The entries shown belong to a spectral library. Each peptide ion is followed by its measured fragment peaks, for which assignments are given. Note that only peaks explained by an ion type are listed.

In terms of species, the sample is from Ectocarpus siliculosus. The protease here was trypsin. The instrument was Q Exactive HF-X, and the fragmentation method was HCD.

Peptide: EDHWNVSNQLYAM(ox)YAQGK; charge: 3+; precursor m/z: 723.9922
204.13 347 y2
314.18 161 y3-H2O
315.17 264 y3-NH3
332.19 327 y3
382.14 450 b3
403.23 282 y4
482.70 162 b8-H2O++
546.73 191 b9-H2O++
555.73 333 b9++
566.29 424 y5
568.21 140 b4
649.33 199 y6-CH4SO
682.25 415 b5
713.33 409 y6
720.37 401 y7-CH4SO
763.31 214 b6-H2O
781.33 669 b6
784.36 748 y7
850.35 259 b7-H2O
868.35 253 b7
883.43 564 y8-CH4SO
947.43 999 y8
954.93 274 y16-NH3++
982.40 197 b8
1060.51 188 y9
1093.44 159 b9-NH3
1110.46 448 b9
1206.52 157 b10-NH3
1223.53 162 b10
Probability correct: 0.99

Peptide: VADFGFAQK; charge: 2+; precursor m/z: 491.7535
72.08 999 imm(V)
84.04 53 imm(Q-NH3)
84.08 155 imm(K-NH3)
101.07 50 imm(Q)
120.08 371 imm(F)
129.10 261 y1-H2O
130.09 112 y1-NH3
143.12 588 a2
147.11 158 y1
171.11 348 b2
257.16 138 y2-H2O
258.14 112 a3
275.17 91 y2
286.14 119 b3
320.12 66 internal DFG
346.21 144 y3
467.19 31 internal DFGF
475.27 40 y4-H2O
550.30 143 y5
812.39 169 y7
883.43 93 y8
Probability correct: 0.99

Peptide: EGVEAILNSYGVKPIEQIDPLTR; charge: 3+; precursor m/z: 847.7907
175.12 183 y1
183.15 69 internal PI-CO
187.07 319 b2
201.09 94 internal EA
201.12 86 internal VE-CO
211.14 52 internal PI
229.12 115 internal VE
258.15 51 a3
268.13 205 b3-H2O
286.14 173 b3
300.16 118 internal VEA
357.18 73 internal QID
397.17 231 b4-H2O
458.22 79 a5
468.21 334 b5-H2O
486.22 234 b5
486.30 999 y4
571.31 84 a6
581.29 83 b6-H2O
591.33 77 y10++
599.30 112 b6
601.33 107 y5
655.38 161 y11++
714.41 63 y6
733.43 87 y13++
814.95 90 y14++
842.48 99 y7
858.47 265 y15++
906.98 71 y16-NH3++
915.49 405 y16++
963.52 94 y17-NH3++
971.52 124 y8
972.04 702 y17++
1028.58 329 y18++
1064.10 275 y19++
1105.56 107 a11
1128.62 214 y20++
1133.55 66 b11
1181.65 719 y10
1309.76 145 y11
1457.76 97 b14
1465.85 91 y13
1570.84 52 b15
1571.83 56 b15 isotope
Probability correct: 0.99

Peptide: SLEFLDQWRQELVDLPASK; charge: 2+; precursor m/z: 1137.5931
169.10 139 internal PA
173.13 71 a2
183.15 52 internal LP-CO
201.12 105 b2
211.15 48 internal LP
216.14 85 y2-H2O
234.15 330 y2
256.13 106 internal PAS
305.18 123 y3
330.17 99 b3
384.23 82 y4-H2O
402.23 999 y4
477.24 68 b4
497.31 61 y5-H2O
515.32 432 y5
630.35 172 y6
716.86 66 b11++
717.35 68 b11++ isotope
729.41 51 y7
773.39 61 b12++
776.90 39 y13-NH3++
785.42 147 y13++
880.43 84 b14++
973.02 64 y16++
1037.54 58 y17++
1055.52 74 b18-H2O++
1128.58 155 prec-H2O++
1175.59 62 b9
1303.65 46 b10
1432.67 82 b11
1441.78 41 y12
1545.75 81 b12
1616.85 53 a13
1644.85 162 b13
1759.87 707 b14
1872.96 488 b15
2041.04 51 b17
Probability correct: 0.99